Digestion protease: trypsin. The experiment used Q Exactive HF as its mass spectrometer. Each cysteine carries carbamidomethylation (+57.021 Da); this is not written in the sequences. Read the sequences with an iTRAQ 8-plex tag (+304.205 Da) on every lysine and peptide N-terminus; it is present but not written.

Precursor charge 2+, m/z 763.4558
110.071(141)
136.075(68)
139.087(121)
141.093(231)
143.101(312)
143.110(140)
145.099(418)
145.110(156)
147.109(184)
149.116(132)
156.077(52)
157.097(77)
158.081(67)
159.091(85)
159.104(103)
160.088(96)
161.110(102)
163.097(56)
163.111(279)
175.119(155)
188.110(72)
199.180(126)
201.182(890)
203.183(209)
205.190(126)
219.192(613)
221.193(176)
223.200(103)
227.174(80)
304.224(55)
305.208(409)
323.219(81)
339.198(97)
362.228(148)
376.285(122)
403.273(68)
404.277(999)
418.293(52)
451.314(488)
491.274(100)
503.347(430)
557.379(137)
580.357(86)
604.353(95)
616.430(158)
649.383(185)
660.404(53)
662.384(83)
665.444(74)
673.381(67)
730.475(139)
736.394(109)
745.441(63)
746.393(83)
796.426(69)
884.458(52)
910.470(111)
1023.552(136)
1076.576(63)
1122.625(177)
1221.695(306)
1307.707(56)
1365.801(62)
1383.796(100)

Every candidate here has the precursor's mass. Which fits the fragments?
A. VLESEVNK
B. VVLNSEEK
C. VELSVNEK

Answer B: VVLNSEEK.

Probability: 99%
Peak identities: {"404.277": "b1", "451.314": "y1", "503.347": "b2", "305.208": "intact tag", "1122.625": "y7", "616.430": "b3", "730.475": "b4", "1023.552": "y6", "376.285": "a1", "910.470": "y5", "580.357": "y2", "796.426": "y4"}